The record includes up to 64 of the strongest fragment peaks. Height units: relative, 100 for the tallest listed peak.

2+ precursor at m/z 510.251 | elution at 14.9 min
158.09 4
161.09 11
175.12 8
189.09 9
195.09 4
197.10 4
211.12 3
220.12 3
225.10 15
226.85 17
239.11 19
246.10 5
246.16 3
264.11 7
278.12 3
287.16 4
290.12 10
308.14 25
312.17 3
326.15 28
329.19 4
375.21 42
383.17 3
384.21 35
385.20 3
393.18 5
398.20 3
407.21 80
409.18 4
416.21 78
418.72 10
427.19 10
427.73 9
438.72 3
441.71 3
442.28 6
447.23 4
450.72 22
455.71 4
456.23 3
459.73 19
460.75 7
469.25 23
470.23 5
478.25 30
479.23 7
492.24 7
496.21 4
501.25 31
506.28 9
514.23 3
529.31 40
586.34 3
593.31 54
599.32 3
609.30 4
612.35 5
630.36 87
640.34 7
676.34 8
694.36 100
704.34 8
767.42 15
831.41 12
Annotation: y1 (175.12); y2 (246.16); y4 (506.28); y5 (593.31); y6 (694.36); y7 (831.41); y7 2+ (416.21); y8 2+ (459.73); b2 (189.09); b3 (326.15); b4 (427.19); b5 (514.23); y1-NH3 (158.09); y3-CH4SO (329.19); y4-CH4SO (442.28); y5-CH4SO (529.31); y6-CH4SO (630.36); y6-H2O (676.34); y7-CH4SO (767.42); y7-CH4SO 2+ (384.21); y7-H2O 2+ (407.21); y8-CH4SO 2+ (427.73); y8-H2O 2+ (450.72); b3-H2O (308.14); b4-H2O (409.18); b5-H2O (496.21); b6-H2O (609.30); a2 (161.09); parent-CH4SO 2+ (478.25); parent-H2O 2+ (501.25); SH-CO internal (197.10); HT-CO internal (211.12); SH internal (225.10); HT internal (239.11)
Likeliest peptide: TSHTSIM(+15.99)AR
Confidence: very strong, 99%
Mods: oxidation on M7 | Theoretical neutral mass: 1018.4866 Da | Bond coverage: 7 of 8 | Source protein: Phosphoenolpyruvate-protein phosphotransferase (ptsI, P08839) | Position in protein: 187-195 | Protein's organism: Escherichia coli

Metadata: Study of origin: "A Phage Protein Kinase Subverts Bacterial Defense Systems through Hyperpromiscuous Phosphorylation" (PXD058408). Sample: Escherichia coli. Enzymatic digestion was performed using trypsin. For these spectra the fragmentation method was HCD.